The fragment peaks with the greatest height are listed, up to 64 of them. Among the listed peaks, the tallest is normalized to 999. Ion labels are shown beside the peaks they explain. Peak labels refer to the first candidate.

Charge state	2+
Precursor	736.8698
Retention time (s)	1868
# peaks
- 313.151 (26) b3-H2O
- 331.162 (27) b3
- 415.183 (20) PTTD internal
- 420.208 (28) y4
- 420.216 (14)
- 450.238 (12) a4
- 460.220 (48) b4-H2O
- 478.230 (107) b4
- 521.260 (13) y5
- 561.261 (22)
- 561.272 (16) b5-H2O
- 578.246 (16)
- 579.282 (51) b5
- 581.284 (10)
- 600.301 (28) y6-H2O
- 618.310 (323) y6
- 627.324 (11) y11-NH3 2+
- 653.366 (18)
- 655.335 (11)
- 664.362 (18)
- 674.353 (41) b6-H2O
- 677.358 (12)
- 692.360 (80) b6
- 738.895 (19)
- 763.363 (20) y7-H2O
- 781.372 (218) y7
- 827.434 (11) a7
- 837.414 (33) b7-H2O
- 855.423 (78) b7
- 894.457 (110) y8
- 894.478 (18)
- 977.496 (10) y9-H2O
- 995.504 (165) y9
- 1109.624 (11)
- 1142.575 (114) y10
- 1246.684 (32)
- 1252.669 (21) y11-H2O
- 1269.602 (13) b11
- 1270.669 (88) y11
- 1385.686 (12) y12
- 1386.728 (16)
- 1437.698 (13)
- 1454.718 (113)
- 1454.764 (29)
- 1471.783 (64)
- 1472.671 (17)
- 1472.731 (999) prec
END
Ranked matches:
  SDKFTLYPTTDGK | 99%
Modified residues: none
Mass error: +3.8 ppm
Share of listed intensity explained: 86%
Bonds covered: 10 of 12
Protein's organism: Chryseobacterium nematophagum
Observed mass: 1471.725 Da
Stretches of unproven order: T10-D11, G12-K13

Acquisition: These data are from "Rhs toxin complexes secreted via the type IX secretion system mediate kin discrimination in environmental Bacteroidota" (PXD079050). The sample was obtained from Chryseobacterium nematophagum. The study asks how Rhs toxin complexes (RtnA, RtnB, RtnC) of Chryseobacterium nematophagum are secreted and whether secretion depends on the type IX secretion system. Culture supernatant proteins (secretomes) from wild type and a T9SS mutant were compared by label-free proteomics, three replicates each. Recorded for this sample: material: culture supernatant (secreted proteins); genotype: wild type; time: overnight culture; extract: TCA precipitation. Digested with trypsin. Instrument: timsTOF HT.